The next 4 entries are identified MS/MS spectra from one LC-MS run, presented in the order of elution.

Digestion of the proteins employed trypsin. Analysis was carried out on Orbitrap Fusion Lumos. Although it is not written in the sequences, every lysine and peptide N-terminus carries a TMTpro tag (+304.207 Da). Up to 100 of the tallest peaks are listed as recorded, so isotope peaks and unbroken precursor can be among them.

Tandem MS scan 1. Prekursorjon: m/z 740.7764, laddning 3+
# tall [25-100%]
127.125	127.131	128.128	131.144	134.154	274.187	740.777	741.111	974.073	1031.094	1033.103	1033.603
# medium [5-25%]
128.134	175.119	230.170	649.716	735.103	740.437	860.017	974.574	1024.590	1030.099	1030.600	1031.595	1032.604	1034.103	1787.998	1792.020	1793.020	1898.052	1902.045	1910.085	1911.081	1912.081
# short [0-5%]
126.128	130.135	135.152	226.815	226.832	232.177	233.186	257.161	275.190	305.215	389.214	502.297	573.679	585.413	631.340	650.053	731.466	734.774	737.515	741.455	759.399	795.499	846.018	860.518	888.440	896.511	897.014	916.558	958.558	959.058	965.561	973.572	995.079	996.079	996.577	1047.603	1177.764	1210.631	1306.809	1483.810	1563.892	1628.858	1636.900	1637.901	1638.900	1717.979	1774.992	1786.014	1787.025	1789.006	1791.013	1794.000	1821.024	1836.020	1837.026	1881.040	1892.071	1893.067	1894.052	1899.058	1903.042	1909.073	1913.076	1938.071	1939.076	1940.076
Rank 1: KKYEQEIDVR 99%
Theoretical neutral mass: 2219.3096 Da | Measured neutral mass: 2219.307 Da
Fragment assignments: prec+++ 740.777, y2+ 274.187, b8++ 974.073, prec+++ isotope 741.111, reporter 127.125, reporter 128.128, reporter 131.144, reporter 127.131, reporter 134.154, b8++ isotope 974.574, reporter 128.134, y1+ 175.119, prec-NH3+++ 735.103, b6++ 860.017, b4++ 731.466, y2+ isotope 275.190, y6+ 759.399, reporter 130.135, y4+ 502.297, prec-H2O+++ 734.774, b6++ isotope 860.518, y2-NH3+ 257.161, reporter 135.152, reporter 126.128, y3+ 389.214, b1+ 737.515, b2++ 585.413, b5++ 795.499, whole tag 305.215, b7++ 916.558, y7+ 888.440, y9+ 1483.810, y5+ 631.340, b8-NH3++ 965.561

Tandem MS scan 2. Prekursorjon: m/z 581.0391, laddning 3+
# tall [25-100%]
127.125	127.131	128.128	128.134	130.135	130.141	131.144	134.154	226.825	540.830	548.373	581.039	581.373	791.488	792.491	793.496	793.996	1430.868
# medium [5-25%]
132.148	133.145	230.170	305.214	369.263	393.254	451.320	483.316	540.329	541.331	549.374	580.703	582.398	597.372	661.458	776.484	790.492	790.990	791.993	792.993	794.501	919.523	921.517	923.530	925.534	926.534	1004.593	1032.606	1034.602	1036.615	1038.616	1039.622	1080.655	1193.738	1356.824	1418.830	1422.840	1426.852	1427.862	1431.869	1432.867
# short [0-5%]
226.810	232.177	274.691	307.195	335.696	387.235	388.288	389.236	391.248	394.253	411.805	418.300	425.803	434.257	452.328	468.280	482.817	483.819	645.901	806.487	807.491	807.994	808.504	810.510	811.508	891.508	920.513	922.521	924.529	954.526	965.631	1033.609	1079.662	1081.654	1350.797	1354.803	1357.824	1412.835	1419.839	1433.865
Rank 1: KLDDLPK 99%
Theoretical neutral mass: 1740.0967 Da | Measured neutral mass: 1740.095 Da
Fragment assignments: prec+++ 581.039, reporter 131.144, reporter 130.135, reporter 127.131, b4++ 540.830, reporter 127.125, reporter 128.128, reporter 128.134, y2+ 548.373, reporter 134.154, reporter 130.141, prec+++ isotope 581.373, y3+ 661.458, reporter 133.145, reporter 132.148, b4+ 1080.655, y1+ 451.320, b5++ 597.372, b3++ 483.316, b4++ isotope 541.331, whole tag 305.214, y4+ 776.484, b1++ 369.263, b5+ 1193.738, y6+ 1004.593, y2+ isotope 549.374, y5+ 891.508, b3+ 965.631, b2++ 425.803, b6++ 645.901, b4+ isotope 1081.654, y2++ 274.691, y1+ isotope 452.328, b3++ isotope 483.819

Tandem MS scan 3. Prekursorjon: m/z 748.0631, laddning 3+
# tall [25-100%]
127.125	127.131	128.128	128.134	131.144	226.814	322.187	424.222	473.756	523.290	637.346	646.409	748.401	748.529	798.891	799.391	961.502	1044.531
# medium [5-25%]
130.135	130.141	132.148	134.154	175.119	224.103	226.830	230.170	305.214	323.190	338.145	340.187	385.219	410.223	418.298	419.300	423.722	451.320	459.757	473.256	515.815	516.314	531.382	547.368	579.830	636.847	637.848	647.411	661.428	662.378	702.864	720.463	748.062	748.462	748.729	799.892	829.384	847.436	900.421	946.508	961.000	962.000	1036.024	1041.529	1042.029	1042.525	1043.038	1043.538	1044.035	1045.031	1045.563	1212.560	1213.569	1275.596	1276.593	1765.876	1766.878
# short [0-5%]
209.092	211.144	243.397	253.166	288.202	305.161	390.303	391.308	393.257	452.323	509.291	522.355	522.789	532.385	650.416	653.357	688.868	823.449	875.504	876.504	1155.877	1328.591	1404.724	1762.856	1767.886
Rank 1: LLDIRDPSQAYSAADFR 99%
Theoretical neutral mass: 2241.1714 Da | Measured neutral mass: 2241.167 Da
Fragment assignments: y2+ 322.187, y14++ isotope 799.391, prec+++ isotope 748.401, b3+ 646.409, y14++ 798.891, reporter 128.128, reporter 127.125, reporter 131.144, reporter 128.134, reporter 127.131, prec+++ 748.062, reporter 130.135, reporter 134.154, prec+++ 2nd isotope 748.729, b3+ isotope 647.411, y2+ isotope 323.190, y11+ 1212.560, reporter 130.141, y14++ 2nd isotope 799.892, y11+ isotope 1213.569, b15++ 961.000, y1+ 175.119, internal DIR 385.219, b1+ 418.298, reporter 132.148, b6++ 515.815, whole tag 305.214, y8+ 900.421, b6++ isotope 516.314, y7+ 829.384, b2+ 531.382, y2-NH3+ 305.161, a1+ 390.303, b2+ isotope 532.385, b12-H2O++ 823.449

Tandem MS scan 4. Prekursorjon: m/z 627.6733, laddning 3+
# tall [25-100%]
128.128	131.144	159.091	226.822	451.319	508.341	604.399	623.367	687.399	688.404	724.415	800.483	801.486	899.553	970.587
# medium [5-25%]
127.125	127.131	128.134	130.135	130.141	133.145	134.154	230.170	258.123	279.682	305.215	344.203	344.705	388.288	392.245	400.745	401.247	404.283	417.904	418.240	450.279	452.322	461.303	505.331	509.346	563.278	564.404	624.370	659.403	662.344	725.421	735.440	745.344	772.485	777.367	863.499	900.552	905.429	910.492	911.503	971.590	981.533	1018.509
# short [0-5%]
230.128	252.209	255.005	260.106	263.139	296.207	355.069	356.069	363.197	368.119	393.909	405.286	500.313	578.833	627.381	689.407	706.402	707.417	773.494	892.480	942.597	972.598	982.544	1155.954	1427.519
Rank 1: SIVMQLQDVAESTR 90%
Theoretical neutral mass: 1879.9998 Da | Measured neutral mass: 1879.998 Da
Fragment assignments: b3+ 604.399, reporter 128.128, reporter 131.144, b2+ 505.331, reporter 134.154, reporter 130.135, reporter 127.125, reporter 128.134, reporter 127.131, y8+ 905.429, y7+ 777.367, reporter 130.141, b5+ 863.499, b4+ 735.440, reporter 133.145, whole tag 305.215, y5+ 563.278, y9+ 1018.509, y6+ 662.344, b1+ 392.245, y3+ 363.197
Probably co-isolated: VGPELVAWTDGK [z=3] - y1+ 451.319, b2+ 461.303, y2+ 508.341, y3+ 623.367, b4+ 687.399, y4+ 724.415, b5+ 800.483, b6+ 899.553, y5+ 910.492, b7+ 970.587, y6+ 981.533